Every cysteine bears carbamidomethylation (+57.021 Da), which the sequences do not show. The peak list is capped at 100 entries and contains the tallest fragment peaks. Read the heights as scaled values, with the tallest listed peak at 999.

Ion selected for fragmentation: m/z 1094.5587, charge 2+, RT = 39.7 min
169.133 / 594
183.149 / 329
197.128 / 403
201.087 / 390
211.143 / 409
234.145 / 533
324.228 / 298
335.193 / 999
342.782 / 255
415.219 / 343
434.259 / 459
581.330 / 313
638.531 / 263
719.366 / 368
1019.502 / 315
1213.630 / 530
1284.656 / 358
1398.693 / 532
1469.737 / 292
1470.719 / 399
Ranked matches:
- TKFDNLANAGTFQAQFVTSK (0.90)
Mods: none | Calculated monoisotopic mass: 2187.0960 Da | Mass error: +3.1 ppm | Matched intensity: 52% | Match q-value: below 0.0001 | Protein's organism: Saccharomyces cerevisiae
Marked peaks:
mz,ion
234.145,y2
335.193,y3
434.259,y4
581.330,y5
1213.630,y11
1284.656,y12
1398.693,y13
1469.737,y14
719.366,b6

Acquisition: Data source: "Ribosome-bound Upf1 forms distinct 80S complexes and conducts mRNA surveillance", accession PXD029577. Sampled organism(s): Saccharomyces cerevisiae. The sample: method: Orbitrap Fusion Lumos, C-terminal FLAG tag dataset. The digestion used trypsin.